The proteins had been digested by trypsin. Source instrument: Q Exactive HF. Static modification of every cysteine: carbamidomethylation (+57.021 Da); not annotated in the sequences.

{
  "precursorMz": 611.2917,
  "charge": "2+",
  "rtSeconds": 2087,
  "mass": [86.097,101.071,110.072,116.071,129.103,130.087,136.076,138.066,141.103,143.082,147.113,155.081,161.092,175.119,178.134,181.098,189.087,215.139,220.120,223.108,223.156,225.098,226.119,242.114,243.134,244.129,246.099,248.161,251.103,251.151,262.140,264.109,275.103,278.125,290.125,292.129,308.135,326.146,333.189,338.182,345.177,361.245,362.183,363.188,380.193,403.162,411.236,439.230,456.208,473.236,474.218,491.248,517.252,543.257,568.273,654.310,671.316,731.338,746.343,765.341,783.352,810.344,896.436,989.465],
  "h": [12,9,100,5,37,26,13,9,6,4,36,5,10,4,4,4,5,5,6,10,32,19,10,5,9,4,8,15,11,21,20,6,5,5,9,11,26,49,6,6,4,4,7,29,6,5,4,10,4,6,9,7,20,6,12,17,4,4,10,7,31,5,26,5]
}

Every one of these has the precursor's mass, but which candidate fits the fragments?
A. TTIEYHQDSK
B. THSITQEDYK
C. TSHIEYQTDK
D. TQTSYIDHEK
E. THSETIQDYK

The answer is C.

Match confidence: 99%
Identified fragments:
- 147.11: y1
- 262.14: y2
- 363.19: y3
- 491.25: y4
- 654.31: y5
- 783.35: y6
- 896.44: y7
- 517.25: y8^2
- 189.09: b2
- 326.15: b3
- 439.23: b4
- 568.27: b5
- 731.34: b6
- 129.10: y1-H2O
- 130.09: y1-NH3
- 244.13: y2-H2O
- 345.18: y3-H2O
- 473.24: y4-H2O
- 474.22: y4-NH3
- 765.34: y6-H2O
- 308.14: b3-H2O
- 161.09: a2
- 411.24: a4
- 215.14: internal IE-CO
- 223.16: internal HI-CO
- 225.10: internal SH
- 243.13: internal IE
- 251.15: internal HI
- 292.13: internal YQ
- 338.18: internal SHI
- 362.18: internal HIE-H2O
- 380.19: internal HIE
- 543.26: internal HIEY
- 86.10: immonium L/I
- 101.07: immonium Q
- 110.07: immonium H
- 136.08: immonium Y